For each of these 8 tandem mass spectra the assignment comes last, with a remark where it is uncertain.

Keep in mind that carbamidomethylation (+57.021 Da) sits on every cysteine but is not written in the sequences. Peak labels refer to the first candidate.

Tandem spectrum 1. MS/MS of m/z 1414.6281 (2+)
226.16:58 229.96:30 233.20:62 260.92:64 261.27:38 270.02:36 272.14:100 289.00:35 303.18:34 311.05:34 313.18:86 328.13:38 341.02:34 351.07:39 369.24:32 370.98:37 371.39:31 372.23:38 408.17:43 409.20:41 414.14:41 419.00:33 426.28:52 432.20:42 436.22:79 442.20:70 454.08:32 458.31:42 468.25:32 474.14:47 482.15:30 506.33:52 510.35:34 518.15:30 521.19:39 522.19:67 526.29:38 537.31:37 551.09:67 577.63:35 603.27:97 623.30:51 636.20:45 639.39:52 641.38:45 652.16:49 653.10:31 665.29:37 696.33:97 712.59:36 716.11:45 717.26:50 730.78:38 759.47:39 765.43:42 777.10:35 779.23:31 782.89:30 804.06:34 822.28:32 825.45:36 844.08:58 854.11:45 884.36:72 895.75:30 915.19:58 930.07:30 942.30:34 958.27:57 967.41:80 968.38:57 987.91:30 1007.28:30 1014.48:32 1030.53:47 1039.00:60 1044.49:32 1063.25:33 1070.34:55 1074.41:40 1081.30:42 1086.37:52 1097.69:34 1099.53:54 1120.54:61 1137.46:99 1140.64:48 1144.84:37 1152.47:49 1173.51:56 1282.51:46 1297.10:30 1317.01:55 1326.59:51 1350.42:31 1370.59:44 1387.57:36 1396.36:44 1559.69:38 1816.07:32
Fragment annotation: nothing assigned
Peptide call: no peptide assigned

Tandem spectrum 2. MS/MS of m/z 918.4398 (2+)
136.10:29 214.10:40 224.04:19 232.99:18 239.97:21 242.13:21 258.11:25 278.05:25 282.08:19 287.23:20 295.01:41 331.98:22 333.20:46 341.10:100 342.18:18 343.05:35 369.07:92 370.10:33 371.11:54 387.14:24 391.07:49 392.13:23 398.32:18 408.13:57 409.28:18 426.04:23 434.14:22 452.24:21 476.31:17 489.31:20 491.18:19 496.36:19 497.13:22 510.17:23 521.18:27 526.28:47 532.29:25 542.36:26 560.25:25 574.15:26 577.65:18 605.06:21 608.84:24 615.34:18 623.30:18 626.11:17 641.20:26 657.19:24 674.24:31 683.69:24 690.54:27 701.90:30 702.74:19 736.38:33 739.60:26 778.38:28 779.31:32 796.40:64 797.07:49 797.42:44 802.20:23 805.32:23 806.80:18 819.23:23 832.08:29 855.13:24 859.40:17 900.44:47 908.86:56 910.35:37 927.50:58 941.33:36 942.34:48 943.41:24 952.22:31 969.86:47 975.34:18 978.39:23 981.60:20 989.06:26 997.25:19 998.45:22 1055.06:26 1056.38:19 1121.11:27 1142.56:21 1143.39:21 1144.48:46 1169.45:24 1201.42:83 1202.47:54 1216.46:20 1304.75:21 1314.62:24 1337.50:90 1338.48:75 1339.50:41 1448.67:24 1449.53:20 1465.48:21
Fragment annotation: nothing assigned
Peptide call: none found

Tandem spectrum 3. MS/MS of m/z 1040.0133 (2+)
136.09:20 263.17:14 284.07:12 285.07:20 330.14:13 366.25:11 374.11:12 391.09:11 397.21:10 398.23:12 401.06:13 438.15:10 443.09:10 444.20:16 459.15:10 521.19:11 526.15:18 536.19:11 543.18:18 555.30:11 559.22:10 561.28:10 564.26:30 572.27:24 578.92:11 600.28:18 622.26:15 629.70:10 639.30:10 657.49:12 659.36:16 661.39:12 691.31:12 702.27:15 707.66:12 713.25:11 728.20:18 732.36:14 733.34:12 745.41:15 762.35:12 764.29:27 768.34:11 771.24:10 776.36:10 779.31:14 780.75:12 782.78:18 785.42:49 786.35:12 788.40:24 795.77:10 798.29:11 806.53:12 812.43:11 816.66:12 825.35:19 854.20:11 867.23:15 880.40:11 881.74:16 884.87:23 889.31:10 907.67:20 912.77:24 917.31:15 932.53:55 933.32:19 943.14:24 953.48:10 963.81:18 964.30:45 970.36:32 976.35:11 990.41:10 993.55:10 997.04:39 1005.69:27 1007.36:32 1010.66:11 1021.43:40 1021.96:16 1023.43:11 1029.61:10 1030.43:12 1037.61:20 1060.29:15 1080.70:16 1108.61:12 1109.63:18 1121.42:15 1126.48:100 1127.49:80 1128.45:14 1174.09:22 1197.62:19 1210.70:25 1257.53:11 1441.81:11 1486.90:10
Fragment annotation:
m/z 136.09: imm. Y
m/z 443.09: b4
m/z 559.22: y5
m/z 572.27: b5
m/z 691.31: a6
m/z 702.27: b6-NH3
m/z 785.42: y7
m/z 786.35: y7 iso1
m/z 932.53: y8
m/z 953.48: b8
m/z 1029.61: y9
m/z 1108.61: y10-H2O
m/z 1126.48: y10
m/z 1127.49: y10 iso1
m/z 1197.62: y11
Peptide call: INTNEFYAPPFPENNAIK, probability 90%
Bonds covered: 8 of 17
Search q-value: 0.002

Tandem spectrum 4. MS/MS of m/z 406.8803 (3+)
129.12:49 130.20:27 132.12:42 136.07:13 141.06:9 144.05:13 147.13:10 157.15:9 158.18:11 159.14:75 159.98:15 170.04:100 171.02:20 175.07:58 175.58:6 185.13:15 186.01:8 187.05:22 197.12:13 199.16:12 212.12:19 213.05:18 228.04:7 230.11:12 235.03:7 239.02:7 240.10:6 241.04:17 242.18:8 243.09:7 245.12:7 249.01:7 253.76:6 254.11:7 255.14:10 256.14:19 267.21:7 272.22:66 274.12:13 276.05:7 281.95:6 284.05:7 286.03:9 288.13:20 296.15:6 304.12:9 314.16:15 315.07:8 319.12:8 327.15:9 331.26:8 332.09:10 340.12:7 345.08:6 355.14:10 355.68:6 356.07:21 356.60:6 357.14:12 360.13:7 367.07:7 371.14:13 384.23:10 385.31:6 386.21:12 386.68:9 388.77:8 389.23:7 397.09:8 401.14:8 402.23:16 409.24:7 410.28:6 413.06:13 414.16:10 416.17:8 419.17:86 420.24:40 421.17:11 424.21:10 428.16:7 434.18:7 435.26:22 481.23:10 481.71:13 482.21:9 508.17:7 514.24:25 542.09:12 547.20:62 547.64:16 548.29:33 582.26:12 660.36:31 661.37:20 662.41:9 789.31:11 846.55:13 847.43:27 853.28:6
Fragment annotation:
m/z 159.14: imm. W
m/z 175.07: y1
m/z 230.11: a2
m/z 254.11: y2-H2O
m/z 255.14: y2-NH3
m/z 272.22: y2
m/z 355.14: b3-H2O
m/z 419.17: y3
m/z 481.23: y8^2
m/z 547.20: y4
m/z 660.36: y5
m/z 789.31: y6
m/z 846.55: y7
Peptide call: WADGELKFPR, probability 90%
Bonds covered: 8 of 9

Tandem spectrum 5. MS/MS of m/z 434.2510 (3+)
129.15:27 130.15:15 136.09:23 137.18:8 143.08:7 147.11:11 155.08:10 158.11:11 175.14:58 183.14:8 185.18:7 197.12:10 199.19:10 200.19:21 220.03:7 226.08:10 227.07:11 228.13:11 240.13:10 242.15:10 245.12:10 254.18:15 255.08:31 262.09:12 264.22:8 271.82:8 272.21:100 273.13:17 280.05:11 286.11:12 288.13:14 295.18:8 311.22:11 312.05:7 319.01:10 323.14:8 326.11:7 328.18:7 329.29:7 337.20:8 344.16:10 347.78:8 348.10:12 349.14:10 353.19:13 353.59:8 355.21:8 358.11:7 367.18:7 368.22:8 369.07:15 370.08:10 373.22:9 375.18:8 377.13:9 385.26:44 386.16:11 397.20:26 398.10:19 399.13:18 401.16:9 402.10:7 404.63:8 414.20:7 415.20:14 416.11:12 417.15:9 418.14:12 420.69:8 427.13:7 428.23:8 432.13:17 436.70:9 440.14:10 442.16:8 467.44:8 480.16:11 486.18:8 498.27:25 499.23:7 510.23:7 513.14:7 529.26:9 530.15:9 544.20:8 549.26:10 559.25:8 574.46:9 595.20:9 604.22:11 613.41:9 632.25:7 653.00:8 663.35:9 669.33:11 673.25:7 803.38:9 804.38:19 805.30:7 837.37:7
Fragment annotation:
m/z 158.11: y1-NH3
m/z 175.14: y1
m/z 183.14: b2-NH3
m/z 200.19: b2
m/z 254.18: y2-H2O
m/z 255.08: y2-NH3
m/z 272.21: y2
m/z 368.22: y3-NH3
m/z 385.26: y3
m/z 386.16: y3 iso1
m/z 428.23: b4
m/z 498.27: y4
m/z 499.23: y4 iso1
m/z 669.33: y6
m/z 803.38: b8
Peptide call: AKIDGFGNLIPR, probability 90%
Bonds covered: 7 of 11
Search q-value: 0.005

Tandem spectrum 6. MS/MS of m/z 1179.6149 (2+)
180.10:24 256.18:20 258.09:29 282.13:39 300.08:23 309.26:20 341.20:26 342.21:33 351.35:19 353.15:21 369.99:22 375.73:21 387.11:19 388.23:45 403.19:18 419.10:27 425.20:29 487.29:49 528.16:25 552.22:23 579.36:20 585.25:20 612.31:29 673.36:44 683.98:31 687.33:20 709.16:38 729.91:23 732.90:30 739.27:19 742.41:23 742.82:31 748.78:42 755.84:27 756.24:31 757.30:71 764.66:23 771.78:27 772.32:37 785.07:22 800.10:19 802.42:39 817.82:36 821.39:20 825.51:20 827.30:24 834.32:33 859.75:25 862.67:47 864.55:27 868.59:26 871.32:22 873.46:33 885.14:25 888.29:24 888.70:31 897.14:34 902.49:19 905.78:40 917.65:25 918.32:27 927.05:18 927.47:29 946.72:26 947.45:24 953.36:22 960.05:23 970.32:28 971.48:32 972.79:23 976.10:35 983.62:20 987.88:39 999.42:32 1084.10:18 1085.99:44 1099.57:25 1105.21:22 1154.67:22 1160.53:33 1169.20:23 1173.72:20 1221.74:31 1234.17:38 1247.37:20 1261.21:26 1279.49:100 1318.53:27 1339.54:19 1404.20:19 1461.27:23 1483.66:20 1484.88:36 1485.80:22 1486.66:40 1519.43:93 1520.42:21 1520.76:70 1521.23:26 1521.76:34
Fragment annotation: nothing assigned
Peptide call: no reliable match

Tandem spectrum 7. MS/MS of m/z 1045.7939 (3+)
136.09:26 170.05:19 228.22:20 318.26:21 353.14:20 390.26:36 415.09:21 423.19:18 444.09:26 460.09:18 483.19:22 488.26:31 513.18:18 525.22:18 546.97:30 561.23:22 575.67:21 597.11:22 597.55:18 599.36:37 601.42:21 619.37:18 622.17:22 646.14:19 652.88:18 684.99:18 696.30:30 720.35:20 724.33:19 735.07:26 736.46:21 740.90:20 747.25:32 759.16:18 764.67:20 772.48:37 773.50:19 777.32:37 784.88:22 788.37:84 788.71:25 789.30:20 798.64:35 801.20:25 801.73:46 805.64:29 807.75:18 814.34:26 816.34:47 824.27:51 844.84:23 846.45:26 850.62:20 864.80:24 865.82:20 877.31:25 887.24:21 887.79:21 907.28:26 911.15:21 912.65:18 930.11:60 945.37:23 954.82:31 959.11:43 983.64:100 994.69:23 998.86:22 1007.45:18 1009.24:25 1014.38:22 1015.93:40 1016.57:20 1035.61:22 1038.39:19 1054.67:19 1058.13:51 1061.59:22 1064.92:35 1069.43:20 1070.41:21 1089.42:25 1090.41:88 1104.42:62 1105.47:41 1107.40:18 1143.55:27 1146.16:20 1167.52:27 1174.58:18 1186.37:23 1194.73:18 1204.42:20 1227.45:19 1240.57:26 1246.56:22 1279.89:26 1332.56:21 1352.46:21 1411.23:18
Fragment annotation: nothing assigned
Peptide call: unidentified

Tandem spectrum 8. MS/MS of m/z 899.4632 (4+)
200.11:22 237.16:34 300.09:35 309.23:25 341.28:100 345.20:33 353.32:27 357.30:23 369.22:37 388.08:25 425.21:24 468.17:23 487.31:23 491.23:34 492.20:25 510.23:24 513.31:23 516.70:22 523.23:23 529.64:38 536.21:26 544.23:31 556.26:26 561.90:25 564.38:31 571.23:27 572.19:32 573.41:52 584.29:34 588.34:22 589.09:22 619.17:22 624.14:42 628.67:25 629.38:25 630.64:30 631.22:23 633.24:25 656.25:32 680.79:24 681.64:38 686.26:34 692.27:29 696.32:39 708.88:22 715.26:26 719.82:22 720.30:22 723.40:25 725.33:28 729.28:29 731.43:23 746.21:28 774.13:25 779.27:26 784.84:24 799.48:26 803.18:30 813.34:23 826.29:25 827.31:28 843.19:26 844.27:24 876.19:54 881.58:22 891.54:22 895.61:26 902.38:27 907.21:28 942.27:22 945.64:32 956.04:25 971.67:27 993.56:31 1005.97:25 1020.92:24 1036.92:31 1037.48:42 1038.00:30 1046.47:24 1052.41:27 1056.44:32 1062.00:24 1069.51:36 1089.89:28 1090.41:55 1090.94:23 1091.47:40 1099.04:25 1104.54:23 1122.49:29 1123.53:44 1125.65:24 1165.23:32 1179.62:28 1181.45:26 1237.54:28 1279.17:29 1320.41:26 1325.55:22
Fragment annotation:
m/z 564.38: y9^2
m/z 572.19: y4
m/z 584.29: b5
m/z 891.54: b17^2
m/z 902.38: y7-NH3
m/z 993.56: y18^2
m/z 1037.48: y19^2
m/z 1056.44: y8
m/z 1181.45: y10-NH3
m/z 1237.54: y11-H2O
m/z 1325.55: y12-NH3
Peptide call: VIIEELDQVEALGISTANLMISGAAHVTM(+15.99)PYHR, probability 30%; VIIEELDQVEALGISTANLM(+15.99)ISGAAHVTMPYHR, probability 5%
Same sequence; the site is what is uncertain.

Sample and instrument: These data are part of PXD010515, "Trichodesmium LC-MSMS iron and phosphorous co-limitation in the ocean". In terms of species, the sample is from Trichodesmium erythraeum IMS101. Recorded for this sample: strain: IMS101. Digested with trypsin. Instrument for these spectra: Orbitrap Fusion. Expect fragment mass errors of up to 0.5 m/z.